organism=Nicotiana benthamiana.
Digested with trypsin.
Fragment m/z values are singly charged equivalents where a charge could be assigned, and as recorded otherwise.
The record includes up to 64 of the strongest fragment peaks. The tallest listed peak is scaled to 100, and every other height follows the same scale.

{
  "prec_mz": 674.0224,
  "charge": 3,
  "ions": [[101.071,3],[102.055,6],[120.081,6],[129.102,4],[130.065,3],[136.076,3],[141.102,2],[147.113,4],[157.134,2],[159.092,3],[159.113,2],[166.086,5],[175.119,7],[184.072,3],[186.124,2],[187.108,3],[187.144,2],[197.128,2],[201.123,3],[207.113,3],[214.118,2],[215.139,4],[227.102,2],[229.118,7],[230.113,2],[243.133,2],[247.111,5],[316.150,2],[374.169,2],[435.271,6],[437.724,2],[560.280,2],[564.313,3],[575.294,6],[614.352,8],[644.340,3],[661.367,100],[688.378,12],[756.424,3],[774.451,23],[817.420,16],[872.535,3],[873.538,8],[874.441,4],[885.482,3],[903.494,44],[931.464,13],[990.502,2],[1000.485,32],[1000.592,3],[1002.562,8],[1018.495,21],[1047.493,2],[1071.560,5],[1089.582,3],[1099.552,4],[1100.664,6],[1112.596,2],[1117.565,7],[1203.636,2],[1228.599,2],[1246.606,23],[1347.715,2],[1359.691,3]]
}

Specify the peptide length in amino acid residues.
18 residues.

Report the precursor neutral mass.
The expression (m/z − 1.00728) × 3 evaluates to 2019.045 Da.

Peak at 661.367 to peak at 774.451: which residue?
The two peaks differ by 113.084; this matches leucine or isoleucine (L/I), residue mass 113.084.

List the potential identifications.
RPSSFLEGGSVEIPEFLR (prob. 99%)

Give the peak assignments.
[(102.055, "E immonium"), (120.081, "F immonium"), (159.113, "internal-SV-CO"), (175.119, "y1"), (187.108, "internal-SV"), (201.123, "internal-VE-CO"), (215.139, "internal-LE-CO"), (227.102, "internal-PE"), (229.118, "internal-VE"), (243.133, "internal-LE"), (316.150, "internal-SVE"), (374.169, "internal-PEF"), (435.271, "y3"), (437.724, "b8^2"), (564.313, "y4"), (575.294, "b5"), (644.340, "y5-NH3"), (661.367, "y5"), (688.378, "b6"), (774.451, "y6"), (817.420, "b7"), (874.441, "b8"), (885.482, "y7-H2O"), (903.494, "y7"), (931.464, "b9"), (990.502, "a10"), (1000.485, "b10-H2O"), (1002.562, "y8"), (1018.495, "b10"), (1099.552, "b11-H2O"), (1117.565, "b11"), (1203.636, "y11"), (1228.599, "b12-H2O"), (1246.606, "b12"), (1359.691, "b13")]

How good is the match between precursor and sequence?
Computed m/z 674.0215, giving +1.4 ppm error.

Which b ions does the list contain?
b5, b6, b7, b8, b9, b10, b11, b12 and b13.

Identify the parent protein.
Cell division protein FtsZ homolog 2-1, chloroplastic-like (LOC104220770, A0A1U7W6Y1, Nicotiana sylvestris), residues 451 to 468; number of other genes with the same peptide: 1.